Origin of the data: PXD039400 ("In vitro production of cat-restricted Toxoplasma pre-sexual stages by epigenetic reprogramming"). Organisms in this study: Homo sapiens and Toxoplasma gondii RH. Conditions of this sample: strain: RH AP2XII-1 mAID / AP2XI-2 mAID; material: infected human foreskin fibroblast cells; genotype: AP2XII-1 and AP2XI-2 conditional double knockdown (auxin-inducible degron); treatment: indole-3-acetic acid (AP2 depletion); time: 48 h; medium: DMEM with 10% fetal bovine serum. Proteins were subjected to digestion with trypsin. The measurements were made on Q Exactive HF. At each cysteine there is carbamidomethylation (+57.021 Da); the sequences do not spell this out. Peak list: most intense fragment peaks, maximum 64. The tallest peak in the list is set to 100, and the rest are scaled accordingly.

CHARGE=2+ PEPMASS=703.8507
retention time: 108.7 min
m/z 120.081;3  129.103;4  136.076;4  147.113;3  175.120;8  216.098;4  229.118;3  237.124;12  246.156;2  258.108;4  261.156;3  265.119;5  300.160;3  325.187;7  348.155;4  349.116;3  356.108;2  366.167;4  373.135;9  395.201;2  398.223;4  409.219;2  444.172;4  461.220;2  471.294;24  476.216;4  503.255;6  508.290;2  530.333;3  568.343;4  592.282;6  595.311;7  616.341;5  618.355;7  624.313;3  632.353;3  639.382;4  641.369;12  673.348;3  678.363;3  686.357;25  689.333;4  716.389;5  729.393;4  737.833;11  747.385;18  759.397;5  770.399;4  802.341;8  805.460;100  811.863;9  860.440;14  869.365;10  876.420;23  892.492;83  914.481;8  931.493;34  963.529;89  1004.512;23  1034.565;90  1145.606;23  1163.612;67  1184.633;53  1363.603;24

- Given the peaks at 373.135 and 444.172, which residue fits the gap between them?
  Here the gap is 71.037, a match for alanine (A) with its residue mass of 71.037.

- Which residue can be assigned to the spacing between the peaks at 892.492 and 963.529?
  That is a gap of 71.037, so it matches alanine (A) (residue mass 71.037).

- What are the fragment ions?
  175.120 -> y1 +R, 409.219 -> y3 +FS, 508.290 -> y4 +V, 805.460 -> y7 +PIS, 892.492 -> y8 +S, 963.529 -> y9 +A, 1034.565 -> y10 +A, 1163.612 -> y11 +E, 373.135 -> b3 +NEE, 444.172 -> b4 +A, 1145.606 -> y11-H2O, 356.108 -> b3-NH3, 216.098 -> a2, 120.081 -> Imm-F

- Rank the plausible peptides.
  * NEEAASPISVFSR: 0.99

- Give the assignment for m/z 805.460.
  m/z 805.460 corresponds to y7, i.e. the last 7 residues (PISVFSR), charge 1+.

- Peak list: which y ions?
  y1, y3, y4, y7, y8, y9, y10 and y11.

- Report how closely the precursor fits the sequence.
  A theoretical m/z of 703.8492 puts the error at +2.2 ppm.

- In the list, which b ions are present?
  b3 and b4.